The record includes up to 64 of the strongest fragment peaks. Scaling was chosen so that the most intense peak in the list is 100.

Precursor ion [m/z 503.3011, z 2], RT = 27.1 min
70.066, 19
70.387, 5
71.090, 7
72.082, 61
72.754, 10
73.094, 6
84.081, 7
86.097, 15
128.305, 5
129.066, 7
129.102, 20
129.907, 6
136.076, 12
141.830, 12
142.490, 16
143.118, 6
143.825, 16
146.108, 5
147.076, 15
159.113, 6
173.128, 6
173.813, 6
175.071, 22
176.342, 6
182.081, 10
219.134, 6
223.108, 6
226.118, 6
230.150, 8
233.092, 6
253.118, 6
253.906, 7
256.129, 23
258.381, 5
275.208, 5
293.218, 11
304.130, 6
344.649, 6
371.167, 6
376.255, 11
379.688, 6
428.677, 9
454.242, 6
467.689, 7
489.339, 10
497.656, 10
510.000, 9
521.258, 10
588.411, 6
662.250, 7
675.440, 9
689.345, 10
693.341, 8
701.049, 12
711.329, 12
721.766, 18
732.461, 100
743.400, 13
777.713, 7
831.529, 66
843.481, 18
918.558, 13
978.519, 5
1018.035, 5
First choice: SSVGSVITKK
Certainty: 99%
Could also be: -
Mods: none
Calculated mass: 1004.5866 Da
Precursor mass error: +1.0 ppm
Intensity explained: 49%
Backbone bonds with an ion: 8 of 9
Species: Homo sapiens
Order not shown by the fragments: none
Peak annotations:
y2	275.208
y3	376.255
y4	489.339
y5	588.411
y6	675.440
y7	732.461
y8	831.529
y9	918.558
b2	175.071
y1-H2O	129.102
b3-H2O	256.129
a2	147.076
internal TK	230.150
immonium V	72.082
immonium K-NH3	84.081
immonium L/I	86.097

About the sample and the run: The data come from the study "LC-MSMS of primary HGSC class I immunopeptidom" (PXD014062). Taxonomy: Homo sapiens. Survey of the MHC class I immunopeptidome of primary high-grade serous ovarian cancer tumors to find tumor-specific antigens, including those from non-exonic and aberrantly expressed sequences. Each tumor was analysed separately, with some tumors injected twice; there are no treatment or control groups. The sample: material: ovarian tumor tissue; clinical group: high-grade serous ovarian carcinoma; extract: MHC class I immunoprecipitated peptides (W6/32). Peptides analyzed as is, no protease digest. The spectra were recorded on Q Exactive HF.